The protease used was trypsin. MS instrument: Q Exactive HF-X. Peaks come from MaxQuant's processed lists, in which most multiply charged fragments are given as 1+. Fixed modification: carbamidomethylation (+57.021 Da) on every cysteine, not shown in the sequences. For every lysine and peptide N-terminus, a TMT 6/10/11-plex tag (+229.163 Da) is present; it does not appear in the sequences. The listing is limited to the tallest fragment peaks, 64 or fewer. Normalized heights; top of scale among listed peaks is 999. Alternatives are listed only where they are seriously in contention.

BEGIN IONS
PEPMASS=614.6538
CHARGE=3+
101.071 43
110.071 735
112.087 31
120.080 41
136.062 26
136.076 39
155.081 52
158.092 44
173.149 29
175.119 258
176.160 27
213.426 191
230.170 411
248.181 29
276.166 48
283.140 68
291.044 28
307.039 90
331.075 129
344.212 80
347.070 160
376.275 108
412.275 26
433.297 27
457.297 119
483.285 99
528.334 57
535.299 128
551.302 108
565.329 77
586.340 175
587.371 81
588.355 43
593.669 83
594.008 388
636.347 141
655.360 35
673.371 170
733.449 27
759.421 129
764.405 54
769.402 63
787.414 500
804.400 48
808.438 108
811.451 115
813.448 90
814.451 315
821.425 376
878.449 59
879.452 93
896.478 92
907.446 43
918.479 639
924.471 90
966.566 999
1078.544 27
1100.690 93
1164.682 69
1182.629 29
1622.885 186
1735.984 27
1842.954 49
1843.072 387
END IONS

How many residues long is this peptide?
15 residues long.

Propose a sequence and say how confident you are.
{"NLESNHPGQTGGFVR": 0.99}

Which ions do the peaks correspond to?
mz,ion
101.071,imm Q
110.071,imm H
112.087,imm R-NH3
120.080,imm F
155.081,internal PG
158.092,y1-NH3
175.119,y1
230.170,whole tag
283.140,internal PGQ
344.212,b1
457.297,b2
535.299,y5
586.340,b3
636.347,y6
655.360,b4-H2O
673.371,b4
759.421,a5
764.405,y7
769.402,b5-H2O
787.414,b5
804.400,y8-NH3
821.425,y8
896.478,a6
907.446,b6-NH3
918.479,y9
924.471,b6
1078.544,b8

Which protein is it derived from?
SH3 domain-containing protein 19 (SH3D19, Q5HYK7), residues 304 to 318.

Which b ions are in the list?
b1, b2, b3, b4, b5, b6 and b8.

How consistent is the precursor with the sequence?
The theoretical value, m/z 614.6534, yields a relative error of +0.7 ppm.